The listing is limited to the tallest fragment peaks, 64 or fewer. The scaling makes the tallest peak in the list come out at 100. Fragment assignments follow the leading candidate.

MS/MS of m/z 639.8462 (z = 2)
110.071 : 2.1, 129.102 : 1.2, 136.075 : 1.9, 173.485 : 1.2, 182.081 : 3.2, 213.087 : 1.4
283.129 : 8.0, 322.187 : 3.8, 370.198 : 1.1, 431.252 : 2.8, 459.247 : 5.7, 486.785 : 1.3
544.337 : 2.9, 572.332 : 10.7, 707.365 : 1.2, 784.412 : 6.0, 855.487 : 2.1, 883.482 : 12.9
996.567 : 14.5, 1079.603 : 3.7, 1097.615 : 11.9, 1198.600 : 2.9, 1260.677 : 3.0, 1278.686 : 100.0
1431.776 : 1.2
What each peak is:
182.08,y1
283.13,y2
707.37,y6
322.19,b3
459.25,b4
572.33,b5
784.41,b7
883.48,b8
996.57,b9
1097.62,b10
1079.60,b10-H2O
431.25,a4
544.34,a5
855.49,a8
1278.69,parent
213.09,PD internal
110.07,Imm-H
136.08,Imm-Y
Leading candidate: ALHHIPDVITY
Assignment confidence: 0.99
Chemical formula: C60H91N15O16
Calculated monoisotopic mass: 1277.6768 Da
Share of listed intensity explained: 94%
Cleavages seen: 7 of 10
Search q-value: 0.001
Protein match: Squalene synthase (FDFT1, P37268)
Residues: 266-276
Taxon: Homo sapiens
Stretches of unproven order: A1-H3, P6-D7

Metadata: Sample: Homo sapiens. Was there a digestion step? No, the peptides were measured without protease treatment. Mass spectrometer: Orbitrap Fusion.